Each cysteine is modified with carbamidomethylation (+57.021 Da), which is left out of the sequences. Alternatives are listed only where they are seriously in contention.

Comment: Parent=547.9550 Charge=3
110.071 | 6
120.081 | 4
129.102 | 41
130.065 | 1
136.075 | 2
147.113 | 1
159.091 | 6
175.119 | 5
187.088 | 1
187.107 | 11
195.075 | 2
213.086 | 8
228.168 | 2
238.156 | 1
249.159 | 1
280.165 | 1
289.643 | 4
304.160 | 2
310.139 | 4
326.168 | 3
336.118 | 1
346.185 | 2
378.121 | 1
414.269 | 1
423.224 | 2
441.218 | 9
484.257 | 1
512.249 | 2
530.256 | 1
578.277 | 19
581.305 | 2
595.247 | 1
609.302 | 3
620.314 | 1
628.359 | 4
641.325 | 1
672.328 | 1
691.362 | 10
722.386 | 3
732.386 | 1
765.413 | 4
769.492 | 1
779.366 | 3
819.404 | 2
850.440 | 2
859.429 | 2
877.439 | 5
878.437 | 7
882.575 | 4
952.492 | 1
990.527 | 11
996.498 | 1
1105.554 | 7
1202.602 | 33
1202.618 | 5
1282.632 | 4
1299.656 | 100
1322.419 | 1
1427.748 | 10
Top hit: DVKPPDLWIHHER, 0.99
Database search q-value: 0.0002
Precursor neutral mass: 1640.843 Da
Residues whose order the peaks leave open: D1-V2
Labelled peaks:
110.071 | 6 "H immonium"
120.081 | 4 "unassigned"
129.102 | 41 "unassigned"
130.065 | 1 "unassigned"
136.075 | 2 "unassigned"
147.113 | 1 "unassigned"
159.091 | 6 "W immonium"
175.119 | 5 "y1"
187.088 | 1 "unassigned"
187.107 | 11 "a2"
195.075 | 2 "unassigned"
213.086 | 8 "int(PD)"
228.168 | 2 "int(VK)"
238.156 | 1 "unassigned"
249.159 | 1 "unassigned"
280.165 | 1 "unassigned"
289.643 | 4 "y4++"
304.160 | 2 "y2"
310.139 | 4 "int(PPD)"
326.168 | 3 "b3-NH3"
336.118 | 1 "unassigned"
346.185 | 2 "y5++"
378.121 | 1 "unassigned"
414.269 | 1 "unassigned"
423.224 | 2 "b4-NH3"
441.218 | 9 "y3"
484.257 | 1 "unassigned"
512.249 | 2 "int(PDLW)"
530.256 | 1 "unassigned"
578.277 | 19 "y4"
581.305 | 2 "unassigned"
595.247 | 1 "unassigned"
609.302 | 3 "int(PPDLW)"
620.314 | 1 "unassigned"
628.359 | 4 "unassigned"
641.325 | 1 "y10-H2O++"
672.328 | 1 "unassigned"
691.362 | 10 "y5"
722.386 | 3 "int(PPDLWI)"
732.386 | 1 "unassigned"
765.413 | 4 "b7"
769.492 | 1 "unassigned"
779.366 | 3 "unassigned"
819.404 | 2 "unassigned"
850.440 | 2 "unassigned"
859.429 | 2 "y6-H2O"
877.439 | 5 "y6"
878.437 | 7 "unassigned"
882.575 | 4 "unassigned"
952.492 | 1 "unassigned"
990.527 | 11 "y7"
996.498 | 1 "unassigned"
1105.554 | 7 "y8"
1202.602 | 33 "y9"
1202.618 | 5 "unassigned"
1282.632 | 4 "y10-NH3"
1299.656 | 100 "y10"
1322.419 | 1 "unassigned"
1427.748 | 10 "y11"

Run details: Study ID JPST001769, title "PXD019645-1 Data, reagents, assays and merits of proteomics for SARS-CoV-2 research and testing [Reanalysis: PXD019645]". The data also served to build spectral libraries for DIA and PRM assays of SARS-CoV-2 proteins. Enzyme used for proteolysis: trypsin. Tandem mass spectra were obtained on Orbitrap Fusion Lumos.